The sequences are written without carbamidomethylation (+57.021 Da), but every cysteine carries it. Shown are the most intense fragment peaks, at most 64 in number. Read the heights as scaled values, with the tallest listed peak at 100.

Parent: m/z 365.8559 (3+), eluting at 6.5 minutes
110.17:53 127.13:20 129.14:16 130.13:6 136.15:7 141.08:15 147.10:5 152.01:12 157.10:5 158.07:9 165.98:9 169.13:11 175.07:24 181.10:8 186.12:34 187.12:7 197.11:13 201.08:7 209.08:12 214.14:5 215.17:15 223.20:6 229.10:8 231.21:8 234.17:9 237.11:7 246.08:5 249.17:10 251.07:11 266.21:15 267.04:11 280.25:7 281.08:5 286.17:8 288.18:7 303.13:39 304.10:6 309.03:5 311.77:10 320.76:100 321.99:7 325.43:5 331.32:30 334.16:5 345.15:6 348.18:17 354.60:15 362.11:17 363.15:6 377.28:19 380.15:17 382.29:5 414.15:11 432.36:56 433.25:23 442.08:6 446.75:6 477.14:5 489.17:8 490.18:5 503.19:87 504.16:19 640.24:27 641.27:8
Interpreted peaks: y1 +R 175.07, y2 +A 246.08, y3 +G 303.13, y3 2+ 152.01, y4 +E 432.36, y5 +A 503.19, y6 +H 640.24, y6 2+ 320.76, y7 2+ +I 377.28, b2 +NV 214.14, y1-H2O 157.10, y1-NH3 158.07, y4-H2O 414.15, a2 186.12, imm(H) 110.17, y4 iso1 433.25, y5 iso1 504.16, y6 iso1 641.27
Peptide candidates:
- NVEIHAEGAR | very high
Theoretical neutral mass: 1094.5469 Da
Bonds covered: 8 of 9
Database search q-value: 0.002
Source protein: Obscurin (OBSCN, Q5VST9)
Residues: 2032-2041
Protein's organism: Homo sapiens
Neutral mass: 1094.546 Da

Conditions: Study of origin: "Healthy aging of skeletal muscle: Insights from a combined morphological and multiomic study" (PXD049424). The analysed material came from Homo sapiens. Sample conditions: material: skeletal muscle biopsy; clinical group: healthy (no neuromuscular disorder); extract: whole tissue protein lysate, tryptic digest. Protease: trypsin. MS2 spectra: HCD, acquired on Orbitrap Fusion Lumos. Fragment tolerance: 0.5 m/z.